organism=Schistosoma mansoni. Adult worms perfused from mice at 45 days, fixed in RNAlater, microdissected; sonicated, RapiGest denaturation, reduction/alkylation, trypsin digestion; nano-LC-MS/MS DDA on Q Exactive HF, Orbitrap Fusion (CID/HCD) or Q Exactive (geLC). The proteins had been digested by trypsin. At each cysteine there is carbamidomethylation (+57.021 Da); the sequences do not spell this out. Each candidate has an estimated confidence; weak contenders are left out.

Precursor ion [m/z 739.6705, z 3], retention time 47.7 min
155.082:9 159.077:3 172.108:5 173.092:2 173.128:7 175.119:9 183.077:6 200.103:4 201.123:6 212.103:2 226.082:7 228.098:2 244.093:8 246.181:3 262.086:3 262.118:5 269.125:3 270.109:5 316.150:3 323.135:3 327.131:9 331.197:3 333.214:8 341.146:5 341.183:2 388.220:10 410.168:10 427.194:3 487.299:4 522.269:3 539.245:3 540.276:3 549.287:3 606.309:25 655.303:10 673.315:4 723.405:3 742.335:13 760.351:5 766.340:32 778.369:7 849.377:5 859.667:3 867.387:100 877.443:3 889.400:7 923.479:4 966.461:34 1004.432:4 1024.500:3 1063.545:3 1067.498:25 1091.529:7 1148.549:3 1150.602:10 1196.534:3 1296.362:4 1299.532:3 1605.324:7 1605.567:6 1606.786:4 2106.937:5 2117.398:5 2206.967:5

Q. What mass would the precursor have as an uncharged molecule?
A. With 1.00728 as the proton mass, (m/z − 1.00728) × 3 = 2215.990 Da.

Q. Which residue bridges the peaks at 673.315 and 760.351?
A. Measured gap 87.036 versus residue mass 87.032: a match to serine (S).

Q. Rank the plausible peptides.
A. QASASLDSFNETVTCGSESVK (prob. 99%)

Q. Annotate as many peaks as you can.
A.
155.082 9 none
159.077 3 internal AS
172.108 5 a2
173.092 2 none
173.128 7 internal SL-CO
175.119 9 none
183.077 6 b2-NH3
200.103 4 b2
201.123 6 internal SL
212.103 2 none
226.082 7 internal NE-H2O
228.098 2 none
244.093 8 internal NE
246.181 3 y2
262.086 3 internal TC
262.118 5 internal FN
269.125 3 b3-H2O
270.109 5 b3-NH3
316.150 3 internal SLD
323.135 3 none
327.131 9 none
331.197 3 none
333.214 8 y3
341.146 5 b4-NH3
341.183 2 none
388.220 10 none
410.168 10 none
427.194 3 b5-H2O
487.299 4 none
522.269 3 none
539.245 3 none
540.276 3 b6-H2O
549.287 3 y5
606.309 25 y6
655.303 10 b7-H2O
673.315 4 b7
723.405 3 none
742.335 13 b8-H2O
760.351 5 b8
766.340 32 y7
778.369 7 none
849.377 5 y8-H2O
859.667 3 none
867.387 100 y8
877.443 3 none
889.400 7 b9-H2O
923.479 4 none
966.461 34 y9
1004.432 4 b10-NH3
1024.500 3 none
1063.545 3 none
1067.498 25 y10
1091.529 7 none
1148.549 3 none
1150.602 10 none
1196.534 3 none
1296.362 4 none
1299.532 3 none
1605.324 7 none
1605.567 6 none
1606.786 4 none
2106.937 5 none
2117.398 5 none
2206.967 5 none

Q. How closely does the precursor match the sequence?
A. Compared with the calculated m/z (739.6707), the error amounts to -0.3 ppm.

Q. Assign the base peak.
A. mz=867.387; ion=y8; description=the last 8 residues (TCGSESVK), charge 1+